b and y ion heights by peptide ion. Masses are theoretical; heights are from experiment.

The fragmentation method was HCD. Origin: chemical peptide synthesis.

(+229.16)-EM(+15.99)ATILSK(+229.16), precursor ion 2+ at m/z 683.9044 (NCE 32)
359.213 96 b1
376.276 61 y1
463.308 91 y2
506.248 25 b2
576.392 100 y3
577.285 19 b3
678.333 32 b4
689.476 65 y4
790.524 52 y5
791.417 31 b5
861.561 43 y6
904.501 28 b6
991.533 12 b7
1008.596 17 y7

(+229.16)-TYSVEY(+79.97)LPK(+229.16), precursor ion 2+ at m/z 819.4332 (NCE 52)
331.218 100 b1
376.276 47 y1
473.328 72 y2
494.281 62 b2
581.313 93 b3
586.413 6 y3
680.382 34 b4
809.424 43 b5

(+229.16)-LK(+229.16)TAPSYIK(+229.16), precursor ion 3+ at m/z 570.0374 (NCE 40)
343.254 23 b1
350.760 25 b2^2
376.276 100 y1
401.284 74 b3^2
418.758 4 y5^2
436.802 63 b4^2
489.360 41 y2
528.845 40 b6^2
610.376 33 b7^2
652.423 22 y3
666.918 5 b8^2
683.429 13 y8^2
700.512 9 b2
739.455 37 y4
801.560 12 b3
836.508 83 y5
872.597 15 b4
907.545 16 y6
1008.593 13 y7
1056.682 7 b6
1219.745 8 b7

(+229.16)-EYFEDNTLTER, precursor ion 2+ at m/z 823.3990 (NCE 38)
175.119 100 y1
304.162 12 y2
359.213 95 b1
405.209 14 y3
518.293 11 y4
522.276 46 b2
619.341 7 y5
669.345 25 b3
733.384 68 y6
798.387 22 b4
848.411 14 y7
913.414 43 b5
977.453 7 y8
1027.457 17 b6
1124.522 10 y9
1128.505 12 b7
1241.589 3 b8
1287.585 15 y10
1342.636 1 b9
1471.679 5 b10

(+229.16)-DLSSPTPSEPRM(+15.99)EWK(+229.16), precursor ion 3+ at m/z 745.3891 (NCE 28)
345.197 16 b1
346.202 1 y3^2
376.276 6 y1
458.281 9 b2
545.313 8 b3
546.297 100 y6^2
562.355 11 y2
610.818 1 y7^2
632.345 15 b4
691.398 6 y3
698.867 5 b11^2
702.861 5 y9^2
729.398 1 b5
801.911 9 y11^2
830.446 14 b6
836.906 6 b13^2
845.427 4 y12^2
888.943 5 y13^2
945.485 6 y14^2
1014.531 2 b8
1143.573 26 b9
1404.714 1 y9

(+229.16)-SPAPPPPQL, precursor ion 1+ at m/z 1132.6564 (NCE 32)
260.160 1 y2
317.202 13 b1
357.213 11 y3
454.266 62 y4
485.292 42 b3
551.319 39 y5
582.345 18 b4
648.372 100 y6
679.398 4 b5
776.450 1 b6
816.461 2 y8
1001.562 2 b8

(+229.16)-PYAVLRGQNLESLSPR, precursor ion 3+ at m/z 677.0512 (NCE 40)
175.119 90 y1
272.172 47 y2
359.204 26 y3
465.292 16 b6^2
472.288 16 y4
490.286 37 b2
493.803 5 b7^2
557.832 14 b8^2
559.320 82 y5
561.323 98 b3
614.854 49 b9^2
628.839 6 y11^2
660.392 100 b4
671.396 34 b10^2
685.381 9 y12^2
688.362 46 y6
734.915 7 y13^2
735.917 64 b11^2
770.434 38 y14^2
773.476 45 b5
779.433 75 b12^2
801.446 29 y7
835.975 23 b13^2
851.965 23 y15^2
879.491 22 b14^2
915.489 31 y8
928.017 36 b15^2
1043.548 17 y9
1100.569 82 y10

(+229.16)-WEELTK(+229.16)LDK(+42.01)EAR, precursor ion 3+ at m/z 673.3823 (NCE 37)
175.119 45 y1
246.156 93 y2
375.199 5 y3
416.250 21 b1
545.292 100 b2
565.840 5 y7^2
616.364 4 y8^2
623.366 25 b6^2
660.331 10 y5
672.906 12 y9^2
679.908 12 b7^2
737.421 70 b8^2
773.415 8 y6
787.419 9 b4
801.949 12 y11^2
822.474 12 b9^2
886.995 23 b10^2
888.466 12 b5
922.514 24 b11^2

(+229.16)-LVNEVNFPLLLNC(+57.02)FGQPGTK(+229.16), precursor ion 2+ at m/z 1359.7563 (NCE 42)
343.254 57 b1
376.276 23 y1
442.323 34 b2
477.323 9 y2
534.345 10 y3
556.366 33 b3
631.398 100 y4
685.408 60 b4
759.456 2 y5
784.477 24 b5
816.478 7 y6
898.520 40 b6
963.546 3 y7
1045.588 15 b7
1123.577 2 y8
1142.641 1 b8
1237.620 2 y9
1255.725 3 b9
1368.809 1 b10

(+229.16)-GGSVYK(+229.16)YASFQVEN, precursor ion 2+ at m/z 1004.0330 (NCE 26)
262.103 2 y2
287.192 2 b1
431.245 2 b3
489.230 6 y4
530.314 5 b4
607.353 7 b7^2
636.299 2 y5
642.871 13 b8^2
686.387 11 b9^2
693.377 4 b5
723.331 2 y6
759.922 17 b10^2
794.368 2 y7
823.951 58 b11^2
873.485 88 b12^2
938.006 100 b13^2
957.431 2 y8
1050.635 5 b6
1213.698 2 b7
1284.735 4 b8
1314.689 2 y9
1518.836 2 b10

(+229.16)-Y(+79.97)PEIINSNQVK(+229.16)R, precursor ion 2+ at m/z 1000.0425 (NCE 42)
175.119 40 y1
473.200 100 b1
532.377 11 y2
570.253 4 b2
631.445 6 y3
699.295 28 b3
759.504 7 y4
763.946 15 y11^2
812.379 16 b4
873.547 6 y5
925.463 7 b5
960.579 29 y6
1074.622 14 y7
1187.706 15 y8
1300.790 10 y9
1526.885 37 y11

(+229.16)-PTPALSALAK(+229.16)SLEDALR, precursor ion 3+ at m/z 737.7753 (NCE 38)
175.119 91 y1
288.203 5 y2
359.240 100 y3
428.271 40 b2
474.267 21 y4
596.361 27 b4
616.364 8 y9^2
672.906 8 y10^2
704.950 16 b10^2
708.425 8 y11^2
709.445 24 b5
748.466 13 b11^2
751.941 11 y12^2
796.477 19 b6
803.426 28 y7
805.008 6 b12^2
808.483 9 y13^2
844.001 9 y14^2
867.514 28 b7
869.529 17 b13^2
892.528 83 y15^2
927.043 76 b14^2
943.051 6 y16^2
962.561 23 b15^2
980.598 13 b8
1019.103 24 b16^2
1051.635 11 b9
1160.684 16 y8
1231.721 24 y9
1344.805 11 y10
1415.842 10 y11
1502.874 19 y12
1686.995 6 y14
1784.048 10 y15

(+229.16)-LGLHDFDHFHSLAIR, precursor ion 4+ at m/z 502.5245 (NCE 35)
175.119 22 y1
288.203 5 y2
325.713 20 b4^2
343.254 6 b1
348.711 34 y6^2
359.240 18 y3
383.226 41 b5^2
388.871 4 b8^3
400.276 40 b2
422.245 8 y7^2
453.226 1 y11^3
456.761 5 b6^2
472.324 27 y4
483.581 7 b10^3
490.775 26 y8^2
498.913 13 y12^3
512.591 9 b11^3
513.360 97 b3
514.274 52 b7^2
548.288 6 y9^2
550.286 1 b12^3
559.356 100 y5
582.804 48 b8^2
621.823 13 y10^2
650.419 5 b4
656.338 11 b9^2
679.336 27 y11^2
696.415 43 y6
724.867 1 b10^2
747.865 3 y12^2
765.446 8 b5
768.383 1 b11^2
832.918 1 y14^2
843.484 15 y7
912.514 3 b6
980.542 2 y8
1027.541 21 b7
1095.569 1 y9